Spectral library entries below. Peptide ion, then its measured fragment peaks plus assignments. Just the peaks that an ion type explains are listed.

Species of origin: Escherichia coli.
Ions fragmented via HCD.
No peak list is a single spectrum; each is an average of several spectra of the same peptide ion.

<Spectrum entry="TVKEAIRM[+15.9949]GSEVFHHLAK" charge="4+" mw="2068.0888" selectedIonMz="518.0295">
<mz>110.072 120.081 129.102 129.113 130.086 147.113 173.129 183.113 200.139 201.123 218.150 234.651 303.179 331.234 426.250 468.002 468.292 470.279 502.026 502.280 580.967 605.351 609.818 610.316 617.990 623.666 641.667 752.425 798.493 806.425 838.949 870.948</mz>
<rel>0.476 0.229 0.803 0.065 0.212 0.233 1.000 0.123 0.072 0.220 0.113 0.067 0.065 0.060 0.065 0.061 0.100 0.103 0.212 0.224 0.117 0.082 0.058 0.064 0.183 0.350 0.060 0.099 0.057 0.080 0.113 0.088</rel>
<annotation>"H immonium" "F immonium" "y1-H2O" "R immonium" "y1-NH3" "y1" "a2" "b2-H2O" "y2-H2O" "b2" "y2" "y4²⁺" "y5²⁺" "y3" "y7²⁺" "y16⁴⁺" "y4" "EAIR internal" "precursor-CH4SO⁴⁺" "precursor-CH4SO⁴⁺ iso1" "y15³⁺" "y5" "b11²⁺" "b11²⁺ iso1" "b16³⁺" "y16³⁺" "b17³⁺" "y6" "b7" "y14²⁺" "y15-CH4SO²⁺" "y15²⁺"</annotation>
</Spectrum>
Reliability: confident

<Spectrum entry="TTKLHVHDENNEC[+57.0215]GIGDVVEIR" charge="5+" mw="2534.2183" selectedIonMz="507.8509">
<mz>102.055 110.072 133.043 157.097 158.093 175.119 200.121 218.061 258.662 286.138 288.203 331.143 343.164 399.233 417.246 430.545 466.750 473.559 499.291 516.314 588.295 615.382 636.806 645.315 709.839 787.436 789.856 809.852 818.364 960.927 961.428</mz>
<rel>0.176 0.098 0.137 0.060 0.089 0.288 0.066 0.118 0.052 0.052 0.500 0.088 0.057 0.113 1.000 0.055 0.062 0.117 0.471 0.634 0.191 0.132 0.145 0.324 0.227 0.330 0.103 0.199 0.374 0.074 0.114</rel>
<annotation>"E immonium" "H immonium" "C(cam) immonium" "b3-H2O²⁺" "y1-NH3" "y1" "y3-H2O²⁺" "C[+57.0215]G internal" "y4²⁺" "IGD internal" "y2" "C[+57.0215]GI internal" "GIGD internal" "y3-H2O" "y3" "b11³⁺" "b8²⁺" "b12³⁺" "y4-NH3" "y4" "b10²⁺" "y5" "b11-NH3²⁺" "b11²⁺" "b12²⁺" "y7" "b13²⁺" "b14-NH3²⁺" "b14²⁺" "b17²⁺" "b17²⁺ iso1"</annotation>
</Spectrum>
Reliability: confident

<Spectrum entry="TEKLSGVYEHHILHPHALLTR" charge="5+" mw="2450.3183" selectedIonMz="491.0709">
<mz>173.128 175.119 185.128 201.123 203.102 213.087 231.096 249.098 267.108 275.124 276.167 306.157 329.218 341.181 353.217 355.719 371.229 386.239 389.251 395.239 404.245 430.171 436.595 454.264 463.768 472.276 472.774 473.284 482.281 485.307 502.336 525.294 529.316 567.228 573.372 579.649 585.859 612.672 616.330 631.679 641.312 654.388 660.690 698.384 710.433 715.395 722.917 787.437 807.483 868.969 869.468 944.541 1057.625</mz>
<rel>0.041 0.410 0.107 0.089 0.248 0.065 0.125 0.041 0.081 0.056 0.090 0.048 0.055 0.047 0.068 0.359 0.058 0.085 0.235 0.085 1.000 0.120 0.180 0.092 0.088 0.070 0.129 0.094 0.442 0.058 0.288 0.100 0.073 0.071 0.811 0.766 0.186 0.105 0.278 0.220 0.079 0.418 0.328 0.205 0.264 0.103 0.182 0.091 0.720 0.106 0.136 0.115 0.125</rel>
<annotation>"LS-CO internal" "y1" "AL internal" "LS internal" "a2" "b2-H2O" "b2" "EH-H2O internal" "EH internal" "HH internal" "y2" "PHA internal" "KLS internal" "b3-H2O" "y9³⁺" "y6²⁺" "EKL internal" "KLSG internal" "y3" "y7-H2O²⁺" "y7²⁺" "YEH internal" "y11³⁺" "b4-H2O" "y8-H2O²⁺" "b4" "y8²⁺" "y8²⁺ iso1" "y12³⁺" "y4-NH3" "y4" "y13³⁺" "y9²⁺" "YEHH internal" "y5" "y14³⁺" "y10²⁺" "y15³⁺" "b6" "y16³⁺" "b11²⁺" "y11²⁺" "y17³⁺" "y18³⁺" "y6" "b7" "y12²⁺" "y13²⁺" "y7" "y14²⁺" "y14²⁺ iso1" "y8" "y9"</annotation>
</Spectrum>
Reliability: confident

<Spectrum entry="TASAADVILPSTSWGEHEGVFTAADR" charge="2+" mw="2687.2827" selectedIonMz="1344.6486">
<mz>242.114 258.108 260.124 313.150 331.161 345.140 357.177 361.183 384.188 402.198 432.219 499.214 517.224 533.268 588.298 598.283 616.293 680.338 711.366 729.377 824.446 836.426 923.923 965.468 980.462 1102.529 1288.590 1474.672 1561.705 1749.779 1828.838 1846.847 1959.932 2073.003</mz>
<rel>0.072 0.070 0.061 0.120 0.050 0.142 0.067 0.056 0.083 0.068 0.070 0.234 0.266 0.085 0.088 0.303 0.351 0.129 0.216 0.230 0.094 0.192 0.224 0.083 0.128 0.158 0.142 0.069 0.089 0.067 0.072 1.000 0.264 0.115</rel>
<annotation>"b3-H2O" "AAD internal" "b3" "b4-H2O" "b4" "SAAD internal" "AADV internal" "y3" "b5-H2O" "b5" "y4" "b6-H2O" "b6" "y5" "a7" "b7-H2O" "b7" "y6" "b8-H2O" "b8" "b9-H2O" "y8" "y17²⁺" "y9" "y18²⁺" "y10" "y12" "y13" "y14" "y16" "y17-H2O" "y17" "y18" "y19"</annotation>
</Spectrum>
Reliability: confident

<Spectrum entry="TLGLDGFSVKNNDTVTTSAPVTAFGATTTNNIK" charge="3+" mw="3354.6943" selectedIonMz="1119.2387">
<mz>101.071 120.081 129.066 129.102 130.086 141.102 147.112 169.097 185.092 187.144 197.128 200.139 203.102 212.102 215.138 216.097 228.134 229.092 229.118 230.077 230.113 254.149 256.128 260.196 268.165 272.159 280.165 292.128 298.175 330.141 343.160 357.249 374.239 385.243 399.223 471.255 472.214 482.260 488.282 500.270 516.279 539.281 589.329 686.348 862.464 902.455 919.482 1066.551 1137.587 1238.632 1417.731 1434.755</mz>
<rel>0.270 0.562 0.083 0.481 0.146 0.132 0.149 0.211 0.272 1.000 0.444 0.085 0.085 0.095 0.550 0.115 0.107 0.118 0.081 0.079 0.064 0.160 0.071 0.066 0.063 0.594 0.329 0.080 0.365 0.075 0.117 0.123 0.121 0.078 0.082 0.087 0.079 0.075 0.262 0.107 0.086 0.086 0.212 0.078 0.158 0.076 0.481 0.360 0.199 0.225 0.072 0.397</rel>
<annotation>"GA-CO internal" "F immonium" "GA internal" "y1-H2O" "y1-NH3" "AP-CO internal" "y1" "AP internal" "TT-H2O internal" "a2" "b2-H2O" "NI-CO internal" "TT internal" "GAT-H2O internal" "b2" "TN internal" "NI internal" "NN internal" "LD internal" "ND internal" "GAT internal" "b3-H2O" "SAP internal" "y2" "APV internal" "b3" "PVT-H2O internal" "GFS internal" "PVT internal" "TNN internal" "GLDG internal" "a4" "y3" "b4" "LGLD internal" "y4-NH3" "KNND internal" "b5-H2O" "y4" "b5" "PVTAF internal" "b6-H2O" "y5" "b7-H2O" "y8" "y9-NH3" "y9" "y10" "y11" "y12" "y14-NH3" "y14"</annotation>
</Spectrum>
Reliability: confident